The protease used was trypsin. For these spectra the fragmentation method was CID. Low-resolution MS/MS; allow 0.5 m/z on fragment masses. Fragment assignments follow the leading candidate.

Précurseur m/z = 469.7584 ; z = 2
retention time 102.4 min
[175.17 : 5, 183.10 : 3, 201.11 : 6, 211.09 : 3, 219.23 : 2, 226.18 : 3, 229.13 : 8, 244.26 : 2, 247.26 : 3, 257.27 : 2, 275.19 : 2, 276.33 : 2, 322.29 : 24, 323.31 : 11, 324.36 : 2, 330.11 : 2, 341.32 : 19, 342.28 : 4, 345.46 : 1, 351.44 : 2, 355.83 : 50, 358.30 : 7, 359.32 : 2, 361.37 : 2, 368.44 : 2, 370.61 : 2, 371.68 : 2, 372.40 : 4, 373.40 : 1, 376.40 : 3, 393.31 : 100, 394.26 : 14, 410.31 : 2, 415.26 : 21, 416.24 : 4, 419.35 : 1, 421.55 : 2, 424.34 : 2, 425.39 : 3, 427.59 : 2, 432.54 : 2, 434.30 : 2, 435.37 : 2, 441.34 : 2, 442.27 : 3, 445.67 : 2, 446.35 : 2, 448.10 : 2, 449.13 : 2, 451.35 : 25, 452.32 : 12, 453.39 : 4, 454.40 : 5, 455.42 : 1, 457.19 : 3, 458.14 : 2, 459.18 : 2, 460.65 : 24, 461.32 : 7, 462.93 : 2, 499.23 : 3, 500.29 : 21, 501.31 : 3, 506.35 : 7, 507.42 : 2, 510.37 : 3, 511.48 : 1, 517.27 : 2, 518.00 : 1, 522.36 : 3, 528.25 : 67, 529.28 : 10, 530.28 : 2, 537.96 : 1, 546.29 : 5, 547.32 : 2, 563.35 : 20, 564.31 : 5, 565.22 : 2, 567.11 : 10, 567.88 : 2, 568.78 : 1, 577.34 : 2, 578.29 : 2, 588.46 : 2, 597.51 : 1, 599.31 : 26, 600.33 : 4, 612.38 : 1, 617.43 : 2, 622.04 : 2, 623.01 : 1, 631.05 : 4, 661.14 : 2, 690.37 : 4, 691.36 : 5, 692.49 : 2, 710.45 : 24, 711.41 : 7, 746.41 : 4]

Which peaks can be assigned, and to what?
175.17 = y1 | 322.29 = y2 | 393.31 = y3 | 506.35 = y4 | 563.35 = y5 | 710.45 = y6 | 355.83 = y6(2+) | 229.13 = b2 | 546.29 = b5 | 211.09 = b2-H2O | 358.30 = b3-H2O | 415.26 = b4-H2O | 528.25 = b5-H2O | 599.31 = b6-H2O | 746.41 = b7-H2O | 201.11 = a2 | 460.65 = precursor-H2O(2+) | 359.32 = b3-H2O+i | 394.26 = y3+i | 416.24 = b4-H2O+i | 507.42 = y4+i | 529.28 = b5-H2O+i | 547.32 = b5+i | 564.31 = y5+i | 600.33 = b6-H2O+i | 711.41 = y6+i

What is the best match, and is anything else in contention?
EVFGLAFR - 0.99